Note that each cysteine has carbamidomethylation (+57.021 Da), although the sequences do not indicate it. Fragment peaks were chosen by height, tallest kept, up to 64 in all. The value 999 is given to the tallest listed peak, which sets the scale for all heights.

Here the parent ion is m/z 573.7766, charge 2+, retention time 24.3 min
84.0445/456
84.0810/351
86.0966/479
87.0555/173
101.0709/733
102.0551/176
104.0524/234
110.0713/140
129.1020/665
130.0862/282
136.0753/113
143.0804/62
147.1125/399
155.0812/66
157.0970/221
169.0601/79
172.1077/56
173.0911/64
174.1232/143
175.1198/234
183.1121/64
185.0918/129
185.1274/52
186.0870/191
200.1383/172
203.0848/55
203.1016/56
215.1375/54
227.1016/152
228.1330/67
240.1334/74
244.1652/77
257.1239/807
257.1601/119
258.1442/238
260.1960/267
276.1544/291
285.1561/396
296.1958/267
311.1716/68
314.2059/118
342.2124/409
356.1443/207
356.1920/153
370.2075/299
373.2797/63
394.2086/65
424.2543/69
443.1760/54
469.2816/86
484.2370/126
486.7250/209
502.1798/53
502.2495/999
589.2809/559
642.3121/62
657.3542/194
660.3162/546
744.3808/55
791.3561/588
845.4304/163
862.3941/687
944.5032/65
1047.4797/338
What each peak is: 147.1125 y1, 276.1544 y2, 502.2495 y4, 589.2809 y5, 660.3162 y6, 791.3561 y7, 862.3941 y8, 1047.4797 y10, 157.0970 b2, 285.1561 b3, 356.1920 b4, 130.0862 y1-NH3, 258.1442 y2-H2O, 484.2370 y4-H2O, 642.3121 y6-H2O, 486.7250 y9-H2O^2+, 129.1020 a2, 257.1601 a3, 185.0918 internal-SP, 186.0870 internal-GQ, 203.0848 internal-AM, 227.1016 internal-PE, 257.1239 internal-GQA, 356.1443 internal-PEE, 443.1760 internal-SPEE, 84.0445 immonium E-H2O, 84.0810 immonium K-NH3, 101.0709 immonium Q, 102.0551 immonium E, 104.0524 immonium M
Possible sequences:
* VGQAMASPEEK: very strong, 99%
Mods: none
Intensity explained: 70%
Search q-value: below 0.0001
Protein: Dolichyl-diphosphooligosaccharide--protein glycosyltransferase subunit STT3A (MEDL_68495, A0A8S3VH14)
Position in protein: 953-963
Neutral mass: 1145.539 Da

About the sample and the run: organism=Mytilus edulis. Recorded for this sample: material: digestive gland mitochondria; extract: phosphoprotein enrichment; treatment: normoxic control. Protein cleavage by trypsin. The spectra were recorded on Q Exactive.